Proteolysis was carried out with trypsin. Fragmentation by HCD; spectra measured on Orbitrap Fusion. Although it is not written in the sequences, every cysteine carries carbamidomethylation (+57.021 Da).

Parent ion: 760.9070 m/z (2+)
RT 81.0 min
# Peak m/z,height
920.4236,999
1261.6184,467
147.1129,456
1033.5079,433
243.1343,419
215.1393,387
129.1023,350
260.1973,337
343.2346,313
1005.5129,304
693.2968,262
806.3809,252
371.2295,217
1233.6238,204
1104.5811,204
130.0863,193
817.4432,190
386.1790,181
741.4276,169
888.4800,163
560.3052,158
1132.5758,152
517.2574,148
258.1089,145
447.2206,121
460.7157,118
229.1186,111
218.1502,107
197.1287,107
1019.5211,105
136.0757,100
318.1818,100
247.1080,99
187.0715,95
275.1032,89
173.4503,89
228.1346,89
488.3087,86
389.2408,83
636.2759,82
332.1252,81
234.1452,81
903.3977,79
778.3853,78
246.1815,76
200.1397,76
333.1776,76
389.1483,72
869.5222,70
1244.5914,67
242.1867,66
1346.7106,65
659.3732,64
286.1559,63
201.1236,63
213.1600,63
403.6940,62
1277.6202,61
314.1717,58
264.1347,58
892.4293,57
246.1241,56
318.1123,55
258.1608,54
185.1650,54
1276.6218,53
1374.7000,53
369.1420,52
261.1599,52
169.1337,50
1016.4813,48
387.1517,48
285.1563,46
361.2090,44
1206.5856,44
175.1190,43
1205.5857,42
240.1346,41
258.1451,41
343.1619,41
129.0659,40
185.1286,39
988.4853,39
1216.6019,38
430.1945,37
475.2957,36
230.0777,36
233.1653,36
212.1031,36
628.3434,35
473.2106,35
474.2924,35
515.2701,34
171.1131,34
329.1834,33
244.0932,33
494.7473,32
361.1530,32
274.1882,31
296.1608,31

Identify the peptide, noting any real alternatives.
RNDSYGLNIVELK
Est. probability: 99%

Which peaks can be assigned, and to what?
[(129.1023, "y1-18"), (130.0863, "y1-17"), (136.0757, "immonium Y"), (147.1129, "y1"), (171.1131, "internal GL"), (185.1650, "internal IV-28"), (200.1397, "internal LN-28"), (201.1236, "internal VE-28"), (213.1600, "internal IV"), (215.1393, "internal EL-28"), (228.1346, "internal LN"), (229.1186, "internal VE"), (230.0777, "internal ND"), (242.1867, "y2-18"), (243.1343, "internal EL"), (260.1973, "y2"), (285.1563, "internal GLN"), (371.2295, "y3-18"), (386.1790, "b3"), (389.2408, "y3"), (403.6940, "b7^2"), (460.7157, "b8^2"), (473.2106, "b4"), (488.3087, "y4"), (517.2574, "b9^2"), (636.2759, "b5"), (693.2968, "b6"), (778.3853, "a7"), (806.3809, "b7"), (892.4293, "a8"), (903.3977, "b8-17"), (920.4236, "b8"), (1005.5129, "a9"), (1016.4813, "b9-17"), (1033.5079, "b9"), (1104.5811, "a10"), (1132.5758, "b10"), (1233.6238, "a11"), (1244.5914, "b11-17"), (1261.6184, "b11"), (1346.7106, "a12"), (1374.7000, "b12")]

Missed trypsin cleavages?
1, after R1.

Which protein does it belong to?
Cytidylyltransferase (spsF, D5RFG0), residues 299 to 311.

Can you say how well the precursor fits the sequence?
Calc. m/z 760.9070, error 0.0 ppm.

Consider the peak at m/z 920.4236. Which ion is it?
m/z 920.4236, ion b8, the first 8 residues (RNDSYGLN), charge 1+.